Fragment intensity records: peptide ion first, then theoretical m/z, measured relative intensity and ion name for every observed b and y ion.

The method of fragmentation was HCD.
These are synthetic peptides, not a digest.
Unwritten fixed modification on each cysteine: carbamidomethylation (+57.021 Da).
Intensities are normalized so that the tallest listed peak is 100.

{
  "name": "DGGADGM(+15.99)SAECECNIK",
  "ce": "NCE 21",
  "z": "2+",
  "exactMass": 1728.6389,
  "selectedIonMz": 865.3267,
  "peak_list": [
  {"mz": 147.113, "intensity": 38, "annotation": "y1"},
  {"mz": 230.077, "intensity": 15, "annotation": "b3"},
  {"mz": 260.197, "intensity": 16, "annotation": "y2"},
  {"mz": 301.114, "intensity": 21, "annotation": "b4"},
  {"mz": 374.240, "intensity": 17, "annotation": "y3"},
  {"mz": 416.141, "intensity": 56, "annotation": "b5"},
  {"mz": 473.163, "intensity": 10, "annotation": "b6"},
  {"mz": 534.270, "intensity": 38, "annotation": "y4"},
  {"mz": 620.198, "intensity": 53, "annotation": "b7"},
  {"mz": 657.760, "intensity": 19, "annotation": "y11++"},
  {"mz": 663.313, "intensity": 27, "annotation": "y5"},
  {"mz": 707.230, "intensity": 24, "annotation": "b8"},
  {"mz": 715.273, "intensity": 38, "annotation": "y12++"},
  {"mz": 750.792, "intensity": 21, "annotation": "y13++"},
  {"mz": 778.267, "intensity": 30, "annotation": "b9"},
  {"mz": 779.303, "intensity": 46, "annotation": "y14++"},
  {"mz": 807.813, "intensity": 23, "annotation": "y15++"},
  {"mz": 823.344, "intensity": 80, "annotation": "y6"},
  {"mz": 907.310, "intensity": 39, "annotation": "b10"},
  {"mz": 952.386, "intensity": 94, "annotation": "y7"},
  {"mz": 1023.423, "intensity": 48, "annotation": "y8"},
  {"mz": 1067.340, "intensity": 12, "annotation": "b11"},
  {"mz": 1110.455, "intensity": 100, "annotation": "y9"},
  {"mz": 1196.383, "intensity": 16, "annotation": "b12"},
  {"mz": 1257.491, "intensity": 18, "annotation": "y10"},
  {"mz": 1314.512, "intensity": 50, "annotation": "y11"},
  {"mz": 1356.414, "intensity": 8, "annotation": "b13"},
  {"mz": 1429.539, "intensity": 20, "annotation": "y12"},
  {"mz": 1470.457, "intensity": 4, "annotation": "b14"},
  {"mz": 1583.541, "intensity": 13, "annotation": "b15"}
]
}

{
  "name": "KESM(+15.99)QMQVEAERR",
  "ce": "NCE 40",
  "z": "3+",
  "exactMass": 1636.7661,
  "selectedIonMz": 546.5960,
  "peak_list": [
  {"mz": 166.114, "intensity": 29, "annotation": "y2++"},
  {"mz": 173.092, "intensity": 4, "annotation": "b3++"},
  {"mz": 175.119, "intensity": 100, "annotation": "y1"},
  {"mz": 246.610, "intensity": 1, "annotation": "b4++"},
  {"mz": 258.145, "intensity": 12, "annotation": "b2"},
  {"mz": 266.154, "intensity": 19, "annotation": "y4++"},
  {"mz": 310.639, "intensity": 3, "annotation": "b5++"},
  {"mz": 331.220, "intensity": 30, "annotation": "y2"},
  {"mz": 345.177, "intensity": 3, "annotation": "b3"},
  {"mz": 380.209, "intensity": 7, "annotation": "y6++"},
  {"mz": 444.238, "intensity": 12, "annotation": "y7++"},
  {"mz": 460.263, "intensity": 3, "annotation": "y3"},
  {"mz": 492.212, "intensity": 3, "annotation": "b4"},
  {"mz": 509.759, "intensity": 21, "annotation": "y8++"},
  {"mz": 531.300, "intensity": 20, "annotation": "y4"},
  {"mz": 573.788, "intensity": 24, "annotation": "y9++"},
  {"mz": 620.271, "intensity": 8, "annotation": "b5"},
  {"mz": 647.306, "intensity": 4, "annotation": "y10++"},
  {"mz": 660.342, "intensity": 19, "annotation": "y5"},
  {"mz": 690.822, "intensity": 25, "annotation": "y11++"},
  {"mz": 732.334, "intensity": 2, "annotation": "b12++"},
  {"mz": 751.311, "intensity": 5, "annotation": "b6"},
  {"mz": 755.343, "intensity": 21, "annotation": "y12++"},
  {"mz": 759.411, "intensity": 9, "annotation": "y6"},
  {"mz": 879.370, "intensity": 3, "annotation": "b7"},
  {"mz": 887.469, "intensity": 8, "annotation": "y7"},
  {"mz": 1018.510, "intensity": 4, "annotation": "y8"}
]
}

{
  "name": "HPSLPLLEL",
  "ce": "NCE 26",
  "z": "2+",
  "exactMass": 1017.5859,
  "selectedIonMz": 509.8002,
  "peak_list": [
  {"mz": 132.102, "intensity": 32, "annotation": "y1"},
  {"mz": 235.119, "intensity": 14, "annotation": "b2"},
  {"mz": 261.145, "intensity": 18, "annotation": "y2"},
  {"mz": 266.648, "intensity": 12, "annotation": "b5++"},
  {"mz": 323.190, "intensity": 4, "annotation": "b6++"},
  {"mz": 374.229, "intensity": 6, "annotation": "y3"},
  {"mz": 379.732, "intensity": 15, "annotation": "b7++"},
  {"mz": 435.235, "intensity": 15, "annotation": "b4"},
  {"mz": 444.253, "intensity": 5, "annotation": "b8++"},
  {"mz": 532.288, "intensity": 2, "annotation": "b5"},
  {"mz": 584.365, "intensity": 4, "annotation": "y5"},
  {"mz": 645.372, "intensity": 95, "annotation": "b6"},
  {"mz": 758.456, "intensity": 100, "annotation": "b7"},
  {"mz": 887.499, "intensity": 52, "annotation": "b8"}
]
}

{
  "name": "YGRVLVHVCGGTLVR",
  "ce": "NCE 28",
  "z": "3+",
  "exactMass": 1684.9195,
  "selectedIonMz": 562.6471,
  "peak_list": [
  {"mz": 175.119, "intensity": 13, "annotation": "y1"},
  {"mz": 274.187, "intensity": 1, "annotation": "y2"},
  {"mz": 295.176, "intensity": 1, "annotation": "b5++"},
  {"mz": 377.193, "intensity": 2, "annotation": "b3"},
  {"mz": 381.700, "intensity": 10, "annotation": "y7++"},
  {"mz": 387.271, "intensity": 1, "annotation": "y3"},
  {"mz": 413.240, "intensity": 100, "annotation": "b7++"},
  {"mz": 431.234, "intensity": 18, "annotation": "y8++"},
  {"mz": 462.774, "intensity": 39, "annotation": "b8++"},
  {"mz": 476.262, "intensity": 1, "annotation": "b4"},
  {"mz": 488.319, "intensity": 1, "annotation": "y4"},
  {"mz": 499.764, "intensity": 16, "annotation": "y9++"},
  {"mz": 542.790, "intensity": 17, "annotation": "b9++"},
  {"mz": 545.341, "intensity": 6, "annotation": "y5"},
  {"mz": 549.298, "intensity": 5, "annotation": "y10++"},
  {"mz": 571.300, "intensity": 5, "annotation": "b10++"},
  {"mz": 589.346, "intensity": 4, "annotation": "b5"},
  {"mz": 599.811, "intensity": 2, "annotation": "b11++"},
  {"mz": 602.362, "intensity": 39, "annotation": "y6"},
  {"mz": 605.840, "intensity": 1, "annotation": "y11++"},
  {"mz": 650.335, "intensity": 5, "annotation": "b12++"},
  {"mz": 655.374, "intensity": 3, "annotation": "y12++"},
  {"mz": 688.414, "intensity": 34, "annotation": "b6"},
  {"mz": 706.877, "intensity": 8, "annotation": "b13++"},
  {"mz": 756.411, "intensity": 4, "annotation": "b14++"},
  {"mz": 762.393, "intensity": 81, "annotation": "y7"},
  {"mz": 825.473, "intensity": 26, "annotation": "b7"},
  {"mz": 861.461, "intensity": 27, "annotation": "y8"},
  {"mz": 924.541, "intensity": 3, "annotation": "b8"},
  {"mz": 998.520, "intensity": 2, "annotation": "y9"}
]
}

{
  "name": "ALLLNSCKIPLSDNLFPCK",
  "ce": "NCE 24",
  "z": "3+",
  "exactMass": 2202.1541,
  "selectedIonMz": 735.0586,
  "peak_list": [
  {"mz": 147.113, "intensity": 14, "annotation": "y1"},
  {"mz": 185.128, "intensity": 76, "annotation": "b2"},
  {"mz": 298.213, "intensity": 65, "annotation": "b3"},
  {"mz": 404.196, "intensity": 76, "annotation": "y3"},
  {"mz": 551.265, "intensity": 22, "annotation": "y4"},
  {"mz": 555.821, "intensity": 16, "annotation": "b10++"},
  {"mz": 595.797, "intensity": 100, "annotation": "y10++"},
  {"mz": 664.349, "intensity": 20, "annotation": "y5"},
  {"mz": 713.392, "intensity": 19, "annotation": "b13++"},
  {"mz": 826.956, "intensity": 22, "annotation": "b15++"},
  {"mz": 839.918, "intensity": 24, "annotation": "y14++"},
  {"mz": 893.419, "intensity": 17, "annotation": "y7"},
  {"mz": 896.940, "intensity": 83, "annotation": "y15++"},
  {"mz": 900.490, "intensity": 30, "annotation": "b16++"},
  {"mz": 900.497, "intensity": 30, "annotation": "b8"},
  {"mz": 953.482, "intensity": 47, "annotation": "y16++"},
  {"mz": 980.451, "intensity": 59, "annotation": "y8"},
  {"mz": 1010.024, "intensity": 34, "annotation": "y17++"},
  {"mz": 1013.581, "intensity": 74, "annotation": "b9"},
  {"mz": 1093.535, "intensity": 21, "annotation": "y9"},
  {"mz": 1190.587, "intensity": 68, "annotation": "y10"}
]
}

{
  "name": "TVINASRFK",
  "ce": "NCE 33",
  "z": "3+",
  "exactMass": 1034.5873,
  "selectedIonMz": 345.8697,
  "peak_list": [
  {"mz": 147.113, "intensity": 34, "annotation": "y1"},
  {"mz": 201.123, "intensity": 12, "annotation": "b2"},
  {"mz": 269.161, "intensity": 2, "annotation": "y4++"},
  {"mz": 294.181, "intensity": 7, "annotation": "y2"},
  {"mz": 304.679, "intensity": 5, "annotation": "y5++"},
  {"mz": 361.701, "intensity": 7, "annotation": "y6++"},
  {"mz": 418.243, "intensity": 2, "annotation": "y7++"},
  {"mz": 450.282, "intensity": 3, "annotation": "y3"},
  {"mz": 537.314, "intensity": 28, "annotation": "y4"},
  {"mz": 608.352, "intensity": 56, "annotation": "y5"},
  {"mz": 722.394, "intensity": 100, "annotation": "y6"},
  {"mz": 835.478, "intensity": 4, "annotation": "y7"}
]
}